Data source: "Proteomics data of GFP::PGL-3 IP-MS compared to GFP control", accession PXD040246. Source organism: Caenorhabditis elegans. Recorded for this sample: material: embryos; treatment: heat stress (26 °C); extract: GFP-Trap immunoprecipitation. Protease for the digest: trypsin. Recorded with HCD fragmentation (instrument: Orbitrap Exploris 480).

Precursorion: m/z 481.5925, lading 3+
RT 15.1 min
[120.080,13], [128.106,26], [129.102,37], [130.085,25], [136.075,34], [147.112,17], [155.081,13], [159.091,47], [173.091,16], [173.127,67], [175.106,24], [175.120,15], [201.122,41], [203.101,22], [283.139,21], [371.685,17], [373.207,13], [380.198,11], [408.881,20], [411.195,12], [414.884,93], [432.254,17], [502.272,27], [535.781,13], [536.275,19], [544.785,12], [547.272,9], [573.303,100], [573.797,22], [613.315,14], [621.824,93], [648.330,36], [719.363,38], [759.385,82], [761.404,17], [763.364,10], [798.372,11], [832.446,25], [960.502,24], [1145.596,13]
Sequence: VTPGQGALATDKER
Conf.: 99%
Mods: none
Monoisotopic mass: 1441.7525 Da
Intensity explained: 58%
Measured neutral mass: 1441.756 Da
What each peak is: int(PG) = 155.081, int(AT) = 173.091, a2 = 173.127, y1 = 175.120, b2 = 201.122, int(PGQ) = 283.139, int(PGQGA) = 411.195, y12+++ = 414.884, y3 = 432.254, y10-H2O++ = 535.781, y10-NH3++ = 536.275, y10++ = 544.785, y11++ = 573.303, y12-NH3++ = 613.315, y12++ = 621.824, y5 = 648.330, y6 = 719.363, y7 = 832.446, y9 = 960.502, y11 = 1145.596